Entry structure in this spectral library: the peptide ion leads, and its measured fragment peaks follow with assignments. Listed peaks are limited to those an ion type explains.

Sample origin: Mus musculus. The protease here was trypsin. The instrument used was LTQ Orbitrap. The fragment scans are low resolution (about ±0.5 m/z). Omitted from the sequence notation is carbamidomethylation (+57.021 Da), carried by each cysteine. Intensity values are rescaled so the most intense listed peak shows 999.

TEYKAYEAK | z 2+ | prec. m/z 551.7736
200.05 -> I=101 = y2-H2O
203.09 -> I=311 = a2
218.03 -> I=744 = y2
230.99 -> I=467 = b2
329.12 -> I=76 = y3-H2O
347.32 -> I=120 = y3
394.39 -> I=145 = b3
436.82 -> I=340 = y7^2
492.36 -> I=137 = y4-H2O or y8-H2O^2
510.23 -> I=161 = y4
522.23 -> I=52 = b4
543.11 -> I=143 = precursor-H2O^2
575.43 -> I=45 = b5-H2O
581.31 -> I=566 = y5
582.36 -> I=168 = y5 iso1
593.42 -> I=76 = b5
709.52 -> I=331 = y6
710.61 -> I=158 = y6 iso1
756.54 -> I=111 = b6
757.53 -> I=41 = b6 iso1
854.42 -> I=44 = y7-H2O
867.46 -> I=65 = b7-H2O
872.48 -> I=911 = y7
873.49 -> I=310 = y7 iso1
885.45 -> I=999 = b7
886.60 -> I=414 = b7 iso1
956.35 -> I=150 = b8
957.54 -> I=60 = b8 iso1
Posterior probability: 0.99

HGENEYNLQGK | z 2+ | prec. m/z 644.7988
194.94 -> I=263 = b2
204.02 -> I=382 = y2
306.05 -> I=307 = b3-H2O
314.08 -> I=160 = y3-H2O
324.08 -> I=186 = b3
332.17 -> I=283 = y3
428.21 -> I=49 = y4-NH3
438.24 -> I=130 = b4
445.28 -> I=302 = y4
559.28 -> I=248 = y5
560.31 -> I=77 = y5 iso1
567.20 -> I=551 = b5
568.22 -> I=123 = b5 iso1
635.71 -> I=276 = precursor-H2O^2
713.34 -> I=70 = b6-NH3
722.39 -> I=429 = y6
730.22 -> I=312 = b6
731.28 -> I=84 = b6 iso1
827.39 -> I=71 = b7-NH3
844.26 -> I=460 = b7
845.26 -> I=256 = b7 iso1
851.39 -> I=117 = y7
852.29 -> I=59 = y7 iso1
939.36 -> I=77 = b8-H2O
940.37 -> I=132 = b8-NH3
941.50 -> I=78 = b8-NH3 iso1
948.50 -> I=91 = y8-NH3
957.45 -> I=710 = b8
958.43 -> I=278 = b8 iso1
965.43 -> I=491 = y8
966.61 -> I=235 = y8 iso1
1068.44 -> I=106 = b9-NH3
1069.53 -> I=80 = b9-NH3 iso1
1076.41 -> I=49 = y9-H2O
1077.51 -> I=106 = y9-NH3
1085.45 -> I=729 = b9
1086.42 -> I=286 = b9 iso1
1094.46 -> I=537 = y9
1095.50 -> I=278 = y9 iso1
1142.49 -> I=137 = b10
1151.48 -> I=999 = y10
1152.49 -> I=584 = y10 iso1
Posterior probability: 0.99

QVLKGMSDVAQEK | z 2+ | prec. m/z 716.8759
228.13 -> I=59 = b2
324.36 -> I=55 = b3-NH3
341.36 -> I=65 = b3
404.42 -> I=102 = y3
457.36 -> I=63 = y4-H2O
475.39 -> I=108 = y4
574.21 -> I=212 = y5
640.46 -> I=77 = b6-NH3
708.04 -> I=999 = precursor-H2O^2
776.52 -> I=99 = y7
842.41 -> I=109 = b8-NH3
907.42 -> I=48 = y8
941.68 -> I=55 = b9-NH3
964.40 -> I=343 = y9
1012.65 -> I=50 = b10-NH3
1092.77 -> I=84 = y10
1139.84 -> I=45 = b11-H2O
Posterior probability: 0.99

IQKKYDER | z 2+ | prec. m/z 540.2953
175.06 -> I=119 = y1
242.08 -> I=141 = b2
304.14 -> I=999 = y2
498.28 -> I=178 = b4
582.23 -> I=195 = y4
710.29 -> I=177 = y5
759.39 -> I=149 = b6-NH3
776.40 -> I=805 = b6
838.56 -> I=170 = y6
Posterior probability: 0.95

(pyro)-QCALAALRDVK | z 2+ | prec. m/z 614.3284
246.06 -> I=353 = y2
272.06 -> I=53 = b2
343.01 -> I=284 = b3
428.13 -> I=102 = a4
456.12 -> I=189 = b4
457.18 -> I=42 = b4 iso1
517.25 -> I=62 = y4
527.17 -> I=245 = b5
528.21 -> I=25 = b5 iso1
598.25 -> I=64 = b6
599.25 -> I=29 = b6 iso1
630.35 -> I=73 = y5
631.37 -> I=29 = y5 iso1
701.44 -> I=217 = y6
702.42 -> I=53 = y6 iso1
772.42 -> I=193 = y7
773.42 -> I=74 = y7 iso1
885.42 -> I=40 = y8
886.52 -> I=15 = y8 iso1
982.49 -> I=999 = b9
983.44 -> I=509 = b9 iso1
1081.49 -> I=181 = b10
1082.46 -> I=115 = b10 iso1
Posterior probability: 0.99